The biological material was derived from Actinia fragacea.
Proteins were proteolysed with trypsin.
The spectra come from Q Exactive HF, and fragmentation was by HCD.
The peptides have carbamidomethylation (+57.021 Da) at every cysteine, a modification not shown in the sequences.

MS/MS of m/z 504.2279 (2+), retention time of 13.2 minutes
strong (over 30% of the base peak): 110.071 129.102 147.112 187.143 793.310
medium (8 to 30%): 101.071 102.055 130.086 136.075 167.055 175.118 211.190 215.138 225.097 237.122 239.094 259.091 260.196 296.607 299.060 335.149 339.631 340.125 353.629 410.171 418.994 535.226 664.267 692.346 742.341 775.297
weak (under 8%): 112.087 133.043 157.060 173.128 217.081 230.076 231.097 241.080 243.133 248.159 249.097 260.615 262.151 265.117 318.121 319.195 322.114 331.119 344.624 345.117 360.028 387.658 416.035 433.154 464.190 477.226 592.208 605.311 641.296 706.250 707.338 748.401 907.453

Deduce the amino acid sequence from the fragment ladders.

With a charge of 2+, the precursor at m/z 504.2279 amounts to 1006.441 Da as a neutral molecule.

Take water plus a proton (19.018) as the start and read the y series from the C-terminus:
y1 175.118: +156.100 = R
y2 335.149: +160.031 = C(+57.02)
y3 464.190: +129.041 = E
y4 535.226: +71.036 = A
y5 664.267: +129.041 = E
y6 793.310: +129.043 = E
Spacing between the final y ion and MH+: 214.14 = a gap that may be L/I + T (this step gives no order)

Putting the steps together: [214.14 Da]EEAECR. This is not a full sequence.

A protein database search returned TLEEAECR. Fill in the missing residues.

214.14 Da is TL, whose residues add up to 214.132.
Total: 1006.439 Da calculated, 1006.441 Da from the precursor.

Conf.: almost certain
Peak identities:
187.143	a2
793.310	y6
664.267	y5
535.226	y4
215.138	b2
175.118	y1
102.055	imm E
335.149	y2
775.297	y6-H2O
318.121	y2-NH3
133.043	imm C(cam)
112.087	imm R-NH3
464.190	y3